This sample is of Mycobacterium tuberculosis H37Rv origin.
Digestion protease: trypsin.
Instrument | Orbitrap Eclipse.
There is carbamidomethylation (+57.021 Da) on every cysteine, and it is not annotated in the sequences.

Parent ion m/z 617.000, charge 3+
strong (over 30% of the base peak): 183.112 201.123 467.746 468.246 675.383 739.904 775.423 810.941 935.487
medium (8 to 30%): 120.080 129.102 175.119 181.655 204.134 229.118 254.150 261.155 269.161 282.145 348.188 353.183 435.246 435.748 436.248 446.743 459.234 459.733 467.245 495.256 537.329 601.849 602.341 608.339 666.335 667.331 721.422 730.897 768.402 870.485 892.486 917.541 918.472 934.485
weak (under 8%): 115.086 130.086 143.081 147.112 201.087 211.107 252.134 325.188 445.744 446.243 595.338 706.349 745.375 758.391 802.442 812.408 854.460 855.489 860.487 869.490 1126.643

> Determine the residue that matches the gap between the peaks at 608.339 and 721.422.
For a gap of 113.083, the match is leucine or isoleucine (L/I), with residue mass 113.084.

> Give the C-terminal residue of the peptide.
Lysine, written K.

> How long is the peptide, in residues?
Peptide length = 17 residues.

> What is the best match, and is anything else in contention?
EVAAEFERPVLLFSGGK (0.99)

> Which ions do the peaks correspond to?
115.086: int(AA-CO)
120.080: F immonium
129.102: y1-H2O
130.086: y1-NH3
143.081: int(AA)
147.112: y1
201.087: int(AE)
201.123: a2
204.134: y2
211.107: b2-H2O
229.118: b2
261.155: y3
282.145: b3-H2O
348.188: y4
353.183: b4-H2O
495.256: y5
537.329: y10(2+)
601.849: y11(2+)
608.339: y6
675.383: y12(2+)
721.422: y7
730.897: y13-H2O(2+)
739.904: y13(2+)
775.423: y14(2+)
810.941: y15(2+)
917.541: y9

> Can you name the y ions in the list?
y1, y2, y3, y4, y5, y6, y7, y9, y10, y11, y12, y13, y14 and y15.